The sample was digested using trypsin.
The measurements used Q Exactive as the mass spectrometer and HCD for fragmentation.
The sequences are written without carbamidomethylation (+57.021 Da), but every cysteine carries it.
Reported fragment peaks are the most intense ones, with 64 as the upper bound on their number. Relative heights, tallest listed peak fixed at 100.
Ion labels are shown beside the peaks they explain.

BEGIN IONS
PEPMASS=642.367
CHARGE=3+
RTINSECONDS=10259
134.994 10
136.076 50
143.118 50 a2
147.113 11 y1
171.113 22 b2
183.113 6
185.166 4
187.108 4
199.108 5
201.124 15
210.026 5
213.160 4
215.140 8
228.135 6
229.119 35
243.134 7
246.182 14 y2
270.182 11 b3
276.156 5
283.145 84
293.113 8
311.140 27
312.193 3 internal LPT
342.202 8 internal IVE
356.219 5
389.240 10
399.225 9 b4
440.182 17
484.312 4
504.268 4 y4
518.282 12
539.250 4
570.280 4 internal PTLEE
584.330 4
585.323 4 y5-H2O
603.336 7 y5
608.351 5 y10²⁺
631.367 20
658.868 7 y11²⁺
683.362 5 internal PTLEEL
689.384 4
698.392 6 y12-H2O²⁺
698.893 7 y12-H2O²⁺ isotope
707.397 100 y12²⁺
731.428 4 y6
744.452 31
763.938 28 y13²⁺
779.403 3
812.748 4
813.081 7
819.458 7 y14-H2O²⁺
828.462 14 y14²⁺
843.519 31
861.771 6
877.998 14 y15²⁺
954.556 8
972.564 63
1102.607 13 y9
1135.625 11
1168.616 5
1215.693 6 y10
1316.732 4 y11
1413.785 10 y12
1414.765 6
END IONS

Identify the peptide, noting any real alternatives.
GIVELPTLEELKVEEVK (firm)

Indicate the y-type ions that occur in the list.
y1, y2, y4, y5, y6, y9, y10, y11, y12, y13, y14 and y15.

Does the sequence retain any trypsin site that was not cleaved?
Yes; the enzyme missed 1, after K12.

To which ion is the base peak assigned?
m/z 707.397: y12²⁺, the last 12 residues (PTLEELKVEEVK), charge 2+.